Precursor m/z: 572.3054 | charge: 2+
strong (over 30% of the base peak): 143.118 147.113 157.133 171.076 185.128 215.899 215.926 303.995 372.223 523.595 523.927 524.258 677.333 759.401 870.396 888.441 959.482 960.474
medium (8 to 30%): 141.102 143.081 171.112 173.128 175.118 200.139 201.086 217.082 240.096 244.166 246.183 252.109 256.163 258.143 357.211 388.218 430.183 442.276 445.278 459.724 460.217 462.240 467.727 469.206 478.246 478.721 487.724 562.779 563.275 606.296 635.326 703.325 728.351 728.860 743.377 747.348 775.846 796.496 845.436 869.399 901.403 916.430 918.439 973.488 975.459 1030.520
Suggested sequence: LAAEGEQAQVK
Confidence in the match: 99%
Explained intensity: 29%
Bonds covered: 7 of 10
Taxon: Bos taurus
Residues whose order the peaks leave open: G5-Q7, A8-Q9
Identified fragments: 147.11 y1, 157.13 a2, 185.13 b2, 246.18 y2, 256.16 b3, 357.21 y3-17, 445.28 y4, 759.40 y7, 888.44 y8, 959.48 y9, 1030.52 y10

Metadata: In terms of species, the sample is from Bos taurus. Sample conditions: material: testes parenchyma. Protein cleavage by trypsin. Fragment spectra were generated by HCD and measured on Q Exactive.